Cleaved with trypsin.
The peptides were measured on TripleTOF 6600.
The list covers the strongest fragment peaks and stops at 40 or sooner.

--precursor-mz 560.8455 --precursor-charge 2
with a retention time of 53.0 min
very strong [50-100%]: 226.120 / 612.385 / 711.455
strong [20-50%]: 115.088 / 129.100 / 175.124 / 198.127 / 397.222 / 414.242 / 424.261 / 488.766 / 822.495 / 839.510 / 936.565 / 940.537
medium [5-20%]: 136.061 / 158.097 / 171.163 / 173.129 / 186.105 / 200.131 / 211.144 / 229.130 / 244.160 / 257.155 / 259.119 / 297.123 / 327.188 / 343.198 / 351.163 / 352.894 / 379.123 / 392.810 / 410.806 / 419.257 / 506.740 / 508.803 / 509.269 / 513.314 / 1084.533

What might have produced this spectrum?
ALPQVVVPAAR
Conf.: 99%

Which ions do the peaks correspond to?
[(414.242, "y4"), (513.314, "y5 +V"), (612.385, "y6 +V"), (711.455, "y7 +V"), (839.510, "y8 +Q"), (936.565, "y9 +P"), (229.130, "y2-NH3"), (397.222, "y4-NH3"), (822.495, "y8-NH3"), (211.144, "int. LP"), (226.120, "int. PQ")]

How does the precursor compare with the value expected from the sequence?
m/z (calc) = 560.8455; error = 0.0 ppm.

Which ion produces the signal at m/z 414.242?
What appears at m/z 414.242 is y4, namely the last 4 residues (PAAR), charge 1+.

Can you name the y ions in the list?
y4, y5, y6, y7, y8 and y9.

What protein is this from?
L-glutamate gamma-semialdehyde dehydrogenase (Cgl0099, Q8NU48), residues 102 to 112.